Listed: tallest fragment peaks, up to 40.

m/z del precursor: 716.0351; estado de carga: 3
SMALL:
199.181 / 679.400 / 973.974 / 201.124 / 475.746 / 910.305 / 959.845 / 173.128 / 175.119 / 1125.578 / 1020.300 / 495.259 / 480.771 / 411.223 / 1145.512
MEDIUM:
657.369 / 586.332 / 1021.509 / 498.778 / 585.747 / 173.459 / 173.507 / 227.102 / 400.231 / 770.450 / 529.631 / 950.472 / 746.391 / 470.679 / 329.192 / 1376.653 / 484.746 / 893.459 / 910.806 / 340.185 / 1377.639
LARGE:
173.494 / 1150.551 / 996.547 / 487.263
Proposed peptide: RAFLEEFGAEPELAVSAPGR (0.99)
Modified residues: none; Formula: C96H148N26O30; Share of listed intensity explained: 53%; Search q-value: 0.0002; Order taken from the database: R1-E6, P11-E12, P18-G19
Explained peaks: 175.119 y1 | 227.102 int EP | 329.192 y3 | 340.185 int PEL | 400.231 y4 | 411.223 int PELA | 475.746 b8^2 | 487.263 y5 | 498.778 y10^2 | 586.332 y6 | 657.369 y7 | 746.391 b6 | 770.450 y8 | 893.459 b7 | 950.472 b8 | 996.547 y10 | 1021.509 b9 | 1125.578 y11 | 1150.551 b10 | 1376.653 b12

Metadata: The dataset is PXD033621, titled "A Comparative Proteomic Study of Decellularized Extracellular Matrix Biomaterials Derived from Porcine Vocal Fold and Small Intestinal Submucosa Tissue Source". Sample species: Sus scrofa. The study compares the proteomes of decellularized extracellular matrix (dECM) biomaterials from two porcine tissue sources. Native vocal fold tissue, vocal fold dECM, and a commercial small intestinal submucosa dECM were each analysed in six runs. Experimental condition: material: small intestinal submucosa; treatment: decellularized (commercial). The peptides result from digestion with trypsin. Run on Orbitrap Fusion.